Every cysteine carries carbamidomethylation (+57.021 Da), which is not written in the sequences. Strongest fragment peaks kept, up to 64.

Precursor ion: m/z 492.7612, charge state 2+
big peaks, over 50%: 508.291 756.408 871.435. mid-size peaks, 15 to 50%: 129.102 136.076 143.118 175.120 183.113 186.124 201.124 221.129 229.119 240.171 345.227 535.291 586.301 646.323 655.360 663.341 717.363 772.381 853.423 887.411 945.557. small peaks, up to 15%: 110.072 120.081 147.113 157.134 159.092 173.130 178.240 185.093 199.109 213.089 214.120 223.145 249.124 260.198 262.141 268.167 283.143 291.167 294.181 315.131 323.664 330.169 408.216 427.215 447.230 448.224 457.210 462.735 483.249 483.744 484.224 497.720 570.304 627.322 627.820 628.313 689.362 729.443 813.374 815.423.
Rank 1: LDTFYGLR (secure, 99%)
Modifications: none
Protein match: Probable methionine synthase (metr-1, Q09582)
Position in protein: 1044-1051
Observed mass: 983.508 Da
Residues whose order the peaks leave open: G6-L7
Fragment assignments: immonium F (120.081) | immonium Y (136.076) | y1 (175.120) | a2 (201.124) | int(TF-CO) (221.129) | b2 (229.119) | int(TF) (249.124) | b3 (330.169) | y3 (345.227) | y7-H2O^2 (427.215) | y4 (508.291) | y5 (655.360) | y6 (756.408) | y7-H2O (853.423) | y7 (871.435)

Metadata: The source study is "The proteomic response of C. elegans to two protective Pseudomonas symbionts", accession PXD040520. Sample species: Caenorhabditis elegans. Experimental condition: material: whole body; genotype: wild type; treatment: Escherichia coli OP50 (control); time: 12 h post L4 (young adult); medium: peptone-free medium plates. Enzyme: trypsin. Mass spectrometer Orbitrap Fusion Lumos, fragmentation HCD.